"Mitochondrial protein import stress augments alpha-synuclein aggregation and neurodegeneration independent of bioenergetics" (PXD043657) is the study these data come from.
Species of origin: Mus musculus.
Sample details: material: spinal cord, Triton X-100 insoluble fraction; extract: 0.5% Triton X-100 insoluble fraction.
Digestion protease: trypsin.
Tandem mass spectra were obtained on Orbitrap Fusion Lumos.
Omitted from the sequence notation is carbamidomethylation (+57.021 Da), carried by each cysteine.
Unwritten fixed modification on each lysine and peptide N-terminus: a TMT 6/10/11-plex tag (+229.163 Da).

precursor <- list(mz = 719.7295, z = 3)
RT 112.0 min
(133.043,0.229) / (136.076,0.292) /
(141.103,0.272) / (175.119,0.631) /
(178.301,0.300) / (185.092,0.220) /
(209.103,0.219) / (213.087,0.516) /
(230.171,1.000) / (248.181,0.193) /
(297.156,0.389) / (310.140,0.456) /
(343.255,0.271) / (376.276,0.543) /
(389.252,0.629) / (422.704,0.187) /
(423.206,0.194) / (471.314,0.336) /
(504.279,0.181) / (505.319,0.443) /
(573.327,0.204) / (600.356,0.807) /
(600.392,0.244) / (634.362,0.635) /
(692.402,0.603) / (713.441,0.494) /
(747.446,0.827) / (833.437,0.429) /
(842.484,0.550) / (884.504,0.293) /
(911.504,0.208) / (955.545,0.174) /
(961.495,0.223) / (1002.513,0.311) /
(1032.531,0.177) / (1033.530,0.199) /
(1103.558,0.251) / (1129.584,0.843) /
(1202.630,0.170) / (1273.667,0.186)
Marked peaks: 376.276 (y1 +K); 505.319 (y2 +E); 634.362 (y3 +E); 747.446 (y4 +L); 884.504 (y5 +H); 955.545 (y6 +A); 343.255 (b1 +I); 471.314 (b2 +Q); 600.356 (b3 +E); 713.441 (b4 +L); 842.484 (b5 +E); 1002.513 (b6 +C); 1103.558 (b7 +T); 1202.630 (b8 +V); 1273.667 (b9 +A); 209.103 (AH internal); 133.043 (immonium C(cam)); 230.171 (intact tag)
Best hit: IQELECTVAHLEEK, 0.99
Mods: only the fixed ones
Chemical formula: C88[13C]8H159N21[15N]2O30S
Precursor mass error: +5.3 ppm
Explained intensity: 50%
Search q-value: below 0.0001
Source protein: KN motif and ankyrin repeat domain-containing protein 4 (Kank4, Q6P9J5)
Taxon: Mus musculus
Measured neutral mass: 2156.167 Da
Residues the ladder does not order: none